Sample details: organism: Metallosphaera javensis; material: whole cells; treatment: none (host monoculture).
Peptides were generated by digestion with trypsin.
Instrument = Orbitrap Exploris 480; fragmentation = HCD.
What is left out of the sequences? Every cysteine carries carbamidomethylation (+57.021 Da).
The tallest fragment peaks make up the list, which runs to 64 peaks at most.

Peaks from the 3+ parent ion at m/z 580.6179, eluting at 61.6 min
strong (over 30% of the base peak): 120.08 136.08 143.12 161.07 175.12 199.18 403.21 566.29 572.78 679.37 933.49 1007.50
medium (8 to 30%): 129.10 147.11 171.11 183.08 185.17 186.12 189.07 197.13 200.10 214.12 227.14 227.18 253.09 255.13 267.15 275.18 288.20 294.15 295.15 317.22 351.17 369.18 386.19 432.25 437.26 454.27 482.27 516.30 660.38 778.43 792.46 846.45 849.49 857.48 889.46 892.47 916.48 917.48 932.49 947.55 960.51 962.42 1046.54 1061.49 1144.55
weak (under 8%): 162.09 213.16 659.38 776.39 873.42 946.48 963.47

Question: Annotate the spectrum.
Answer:
  175.12 y1
  403.21 y3
  516.30 y4
  778.43 y6
  892.47 y7
  1007.50 y8
  1144.55 y9
  572.78 y9^2
  776.39 y12^2
  189.07 b2
  962.42 b8
  1061.49 b9
  386.19 y3-17
  161.07 a2
  186.12 int NV-28
  214.12 int NV
  253.09 int HD
  267.15 int FF-28
  295.15 int FF
  120.08 immonium F
  136.08 immonium Y

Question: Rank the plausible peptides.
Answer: GMFFIHDNVYIPMR
Certainty: 0.99
Runners-up: none found

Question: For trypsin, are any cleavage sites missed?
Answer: The peptide contains none.

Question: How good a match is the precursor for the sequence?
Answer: A theoretical m/z of 580.6181 puts the error at -0.3 ppm.

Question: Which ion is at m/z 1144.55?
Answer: The ion y9 accounts for m/z 1144.55: the last 9 residues (HDNVYIPMR), charge 1+.

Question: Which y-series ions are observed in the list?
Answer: y1, y3, y4, y6, y7, y8, y9 and y12.